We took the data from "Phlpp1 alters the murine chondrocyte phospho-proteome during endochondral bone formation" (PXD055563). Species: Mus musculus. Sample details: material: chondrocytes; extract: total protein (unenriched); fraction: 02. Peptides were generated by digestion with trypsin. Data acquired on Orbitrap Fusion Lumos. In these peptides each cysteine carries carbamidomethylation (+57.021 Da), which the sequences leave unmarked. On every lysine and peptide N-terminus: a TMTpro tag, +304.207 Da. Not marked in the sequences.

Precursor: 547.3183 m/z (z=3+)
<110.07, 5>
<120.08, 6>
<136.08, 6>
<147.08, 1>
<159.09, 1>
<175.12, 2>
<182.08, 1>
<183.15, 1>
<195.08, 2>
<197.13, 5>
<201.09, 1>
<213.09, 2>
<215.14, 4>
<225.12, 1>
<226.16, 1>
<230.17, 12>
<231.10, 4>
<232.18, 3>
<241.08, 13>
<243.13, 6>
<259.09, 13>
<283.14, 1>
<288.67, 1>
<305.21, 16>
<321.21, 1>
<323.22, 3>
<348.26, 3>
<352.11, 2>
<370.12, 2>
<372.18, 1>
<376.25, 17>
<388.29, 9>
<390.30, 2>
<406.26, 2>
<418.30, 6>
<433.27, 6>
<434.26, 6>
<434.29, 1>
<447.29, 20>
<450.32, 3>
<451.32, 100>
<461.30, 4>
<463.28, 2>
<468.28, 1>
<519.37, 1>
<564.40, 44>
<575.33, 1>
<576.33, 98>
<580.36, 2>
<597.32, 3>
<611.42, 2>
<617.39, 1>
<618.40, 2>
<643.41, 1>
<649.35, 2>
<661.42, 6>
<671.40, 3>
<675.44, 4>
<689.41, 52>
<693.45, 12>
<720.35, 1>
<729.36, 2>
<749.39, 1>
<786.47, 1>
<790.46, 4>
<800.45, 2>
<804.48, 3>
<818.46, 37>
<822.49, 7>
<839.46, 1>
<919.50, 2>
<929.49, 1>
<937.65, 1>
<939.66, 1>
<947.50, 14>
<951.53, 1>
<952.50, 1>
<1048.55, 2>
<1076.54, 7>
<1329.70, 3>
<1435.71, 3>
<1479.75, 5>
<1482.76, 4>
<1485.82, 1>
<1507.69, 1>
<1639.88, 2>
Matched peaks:
  451.32 y1
  226.16 y1++
  564.40 y2
  693.45 y3
  822.49 y4
  951.53 y5
  376.25 b1
  447.29 b2
  576.33 b3
  689.41 b4
  818.46 b5
  947.50 b6
  1076.54 b7
  434.29 y1-NH3
  675.44 y3-H2O
  804.48 y4-H2O
  671.40 b4-H2O
  800.45 b5-H2O
  929.49 b6-H2O
  348.26 a1
  661.42 a4
  790.46 a5
  919.50 a6
  1048.55 a7
  201.09 internal-AE
  215.14 internal-EL-CO
  225.12 internal-EL-H2O
  231.10 internal-EE-CO
  241.08 internal-EE-H2O
  243.13 internal-EL
  259.09 internal-EE
  372.18 internal-ELE
  305.21 tag ion
Putative peptide: AAELEEELK - confident
Mods: only the fixed ones; Formula: C60[13C]14H124N12[15N]4O24; Theoretical neutral mass: 1638.9325 Da; Intensity explained: 77%; From protein: Protein phosphatase 1 regulatory subunit 12C (Ppp1r12c, Q3UMT1); Protein positions: 746-754; Taxon: Mus musculus; Measured neutral mass: 1638.933 Da; Residues whose order the peaks leave open: none